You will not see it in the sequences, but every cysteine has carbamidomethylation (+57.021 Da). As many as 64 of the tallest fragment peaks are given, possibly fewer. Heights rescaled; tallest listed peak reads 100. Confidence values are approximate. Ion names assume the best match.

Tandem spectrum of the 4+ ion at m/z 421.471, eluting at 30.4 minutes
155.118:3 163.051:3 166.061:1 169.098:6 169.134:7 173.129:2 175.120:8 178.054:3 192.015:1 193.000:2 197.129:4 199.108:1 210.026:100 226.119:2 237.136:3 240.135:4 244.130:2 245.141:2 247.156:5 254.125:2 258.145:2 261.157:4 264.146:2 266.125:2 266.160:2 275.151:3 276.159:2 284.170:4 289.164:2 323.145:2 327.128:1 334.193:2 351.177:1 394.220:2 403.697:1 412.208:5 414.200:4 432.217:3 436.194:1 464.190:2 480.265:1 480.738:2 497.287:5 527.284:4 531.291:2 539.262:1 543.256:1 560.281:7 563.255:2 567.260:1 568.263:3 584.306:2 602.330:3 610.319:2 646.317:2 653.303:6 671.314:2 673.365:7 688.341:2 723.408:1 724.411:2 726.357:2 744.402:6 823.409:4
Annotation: 169.134: a2, 197.129: b2, 244.130: y2-NH3, 261.157: y2, 264.146: b5++, 403.697: y7-NH3++, 412.208: y7++, 480.738: y8++, 497.287: y4, 527.284: b5, 723.408: b7, 726.357: y6, 823.409: y7
Best match: [Delta:H(2)C(2)]-LGSKDPVHPNDHVNK (prob. 0.75)
Precursor neutral mass: 1681.855 Da

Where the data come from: The sample analysed here came from Bombyx mori. The sample: material: whole animal; time: pupa, day 3 post-pupation; stage: pupa. Digestion of the proteins employed trypsin. Spectra were recorded on Orbitrap Exploris 480 using HCD fragmentation.